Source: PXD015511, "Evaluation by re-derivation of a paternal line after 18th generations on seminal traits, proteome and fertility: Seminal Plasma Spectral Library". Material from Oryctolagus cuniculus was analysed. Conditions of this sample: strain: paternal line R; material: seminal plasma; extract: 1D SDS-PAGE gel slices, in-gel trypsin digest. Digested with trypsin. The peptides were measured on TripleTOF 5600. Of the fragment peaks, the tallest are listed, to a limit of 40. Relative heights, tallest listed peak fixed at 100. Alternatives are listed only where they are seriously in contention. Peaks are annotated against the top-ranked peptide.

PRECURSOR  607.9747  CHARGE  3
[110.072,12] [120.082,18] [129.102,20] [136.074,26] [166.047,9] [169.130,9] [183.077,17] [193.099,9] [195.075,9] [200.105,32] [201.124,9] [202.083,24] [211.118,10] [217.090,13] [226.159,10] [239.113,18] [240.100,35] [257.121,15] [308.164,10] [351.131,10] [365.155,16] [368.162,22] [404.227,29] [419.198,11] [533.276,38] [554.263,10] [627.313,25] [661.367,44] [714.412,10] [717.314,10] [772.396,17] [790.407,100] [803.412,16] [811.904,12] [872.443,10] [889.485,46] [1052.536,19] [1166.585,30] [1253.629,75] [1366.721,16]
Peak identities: 404.227 = y3 +TQR, 533.276 = y4 +E, 661.367 = y5 +K, 790.407 = y6 +E, 889.485 = y7 +V, 1052.536 = y8 +Y, 1166.585 = y9 +N, 1253.629 = y10 +S, 627.313 = y10²⁺, 1366.721 = y11 +I, 811.904 = y13²⁺ +QQ, 200.105 = b2 +AQ, 772.396 = y6-H2O, 872.443 = y7-NH3, 803.412 = y13-NH3²⁺, 183.077 = b2-NH3, 201.124 = internal IS, 202.083 = internal SN, 136.074 = Imm-Y
Likeliest peptide: AQQQISNYVEKETQR (99%)
Molecular formula: C76H124N24O28
Mass error: +0.3 ppm
Intensity explained: 67%
Residues whose order the peaks leave open: A1-Q2, T13-R15